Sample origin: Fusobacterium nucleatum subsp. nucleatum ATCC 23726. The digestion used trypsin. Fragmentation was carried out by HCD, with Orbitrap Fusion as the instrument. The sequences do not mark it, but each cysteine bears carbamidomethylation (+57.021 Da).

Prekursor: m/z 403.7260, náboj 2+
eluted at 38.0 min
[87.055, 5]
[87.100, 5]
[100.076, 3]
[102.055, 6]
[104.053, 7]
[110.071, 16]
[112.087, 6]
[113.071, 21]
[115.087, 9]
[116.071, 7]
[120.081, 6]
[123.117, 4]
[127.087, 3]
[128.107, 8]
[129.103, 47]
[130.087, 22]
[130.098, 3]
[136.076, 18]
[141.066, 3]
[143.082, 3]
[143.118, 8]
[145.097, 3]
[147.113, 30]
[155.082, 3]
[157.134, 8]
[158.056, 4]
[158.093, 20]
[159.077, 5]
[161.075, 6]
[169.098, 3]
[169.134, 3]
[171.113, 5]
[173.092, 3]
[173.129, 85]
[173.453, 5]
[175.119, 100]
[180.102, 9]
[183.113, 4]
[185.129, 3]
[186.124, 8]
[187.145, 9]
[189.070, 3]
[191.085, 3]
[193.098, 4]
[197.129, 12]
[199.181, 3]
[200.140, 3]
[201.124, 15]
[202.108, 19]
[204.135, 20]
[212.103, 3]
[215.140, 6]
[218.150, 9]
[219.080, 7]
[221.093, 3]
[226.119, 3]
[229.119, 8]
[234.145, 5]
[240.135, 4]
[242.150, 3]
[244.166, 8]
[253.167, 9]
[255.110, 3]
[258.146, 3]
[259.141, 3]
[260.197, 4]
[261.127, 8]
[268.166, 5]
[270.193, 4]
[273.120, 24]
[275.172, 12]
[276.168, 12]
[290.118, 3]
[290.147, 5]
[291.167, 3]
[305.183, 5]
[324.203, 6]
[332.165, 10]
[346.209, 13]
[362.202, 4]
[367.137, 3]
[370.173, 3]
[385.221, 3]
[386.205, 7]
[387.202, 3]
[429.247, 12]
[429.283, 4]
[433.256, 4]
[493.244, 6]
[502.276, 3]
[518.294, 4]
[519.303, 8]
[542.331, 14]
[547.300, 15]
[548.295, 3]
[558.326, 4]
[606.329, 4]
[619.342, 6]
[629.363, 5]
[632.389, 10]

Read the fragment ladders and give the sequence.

The precursor appears at m/z 403.7260 with charge 2+; its neutral mass is 805.437 Da.

y series, C-terminal residue first, counted from water plus a proton (19.018):
y1 147.113: +128.095 = K
y2 204.135: +57.022 = G
y3 275.172: +71.037 = A
y4 346.209: +71.037 = A
y5 493.244: +147.035 = M(+15.99)
y6 606.329: +113.085 = L/I
Step from the final y ion to the whole peptide (MH+): 200.12 = a gap consistent with L/I + S, or T + V

Together the steps give [200.12]LM(ox)AAGK, with each open stretch written as its mass. L is written for L/I.

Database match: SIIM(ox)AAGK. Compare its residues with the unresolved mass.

Gap 200.12 -> SI (200.116)
The peptide's calculated mass is 805.437 Da.

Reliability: 99%
Peak annotations: 173.129: a2 | 129.103: y1-18 | 147.113: y1 | 130.087: y1-17 | 204.135: y2 | 201.124: b2 | 542.331: y6-64 | 346.209: y4 | 275.172: y3 | 429.247: y5-64 | 332.165: internal IM(ox)A | 186.124: y2-18 | 104.053: imm M | 493.244: y5 | 606.329: y6 | 183.113: b2-18 | 258.146: y3-17 | 290.118: internal M(ox)AA